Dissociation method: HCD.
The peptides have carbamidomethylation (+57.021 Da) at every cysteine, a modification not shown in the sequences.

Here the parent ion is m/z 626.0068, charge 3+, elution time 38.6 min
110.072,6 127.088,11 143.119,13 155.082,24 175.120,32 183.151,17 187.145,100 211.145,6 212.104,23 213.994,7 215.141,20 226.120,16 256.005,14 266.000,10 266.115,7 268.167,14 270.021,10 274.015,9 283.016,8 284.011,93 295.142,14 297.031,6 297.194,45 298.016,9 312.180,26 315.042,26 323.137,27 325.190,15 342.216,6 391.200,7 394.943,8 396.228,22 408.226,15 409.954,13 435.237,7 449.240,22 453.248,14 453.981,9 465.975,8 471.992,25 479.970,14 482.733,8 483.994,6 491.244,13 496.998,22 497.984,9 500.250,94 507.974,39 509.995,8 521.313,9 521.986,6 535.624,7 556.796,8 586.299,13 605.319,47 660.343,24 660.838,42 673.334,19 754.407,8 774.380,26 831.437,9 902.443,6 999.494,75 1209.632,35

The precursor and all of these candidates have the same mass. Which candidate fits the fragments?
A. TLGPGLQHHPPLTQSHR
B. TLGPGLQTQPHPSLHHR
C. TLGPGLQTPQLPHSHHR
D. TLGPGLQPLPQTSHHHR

The answer is TLGPGLQPLPQTSHHHR, option D. Tally of matched b and y ions: 7 for A, 8 for B, 9 for C and 15 for D.

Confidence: 99%
Identified fragments:
175.120 → y1
312.180 → y2
449.240 → y3
586.299 → y4
673.334 → y5
774.380 → y6
902.443 → y7
999.494 → y8
500.250 → y8 2+
556.796 → y9 2+
1209.632 → y10
605.319 → y10 2+
754.407 → y13 2+
535.624 → y14 3+
831.437 → y15 2+
215.141 → b2
491.244 → y8-H2O 2+
660.343 → y11-H2O 2+
660.838 → y11-NH3 2+
408.226 → b5-H2O
521.313 → b6-H2O
187.145 → a2
127.088 → int GP-CO
155.082 → int GP
183.151 → int PL-CO
211.145 → int PL
212.104 → int GPG
226.120 → int QP
268.167 → int LGP
325.190 → int LGPG
396.228 → int PGLQ
110.072 → Imm-H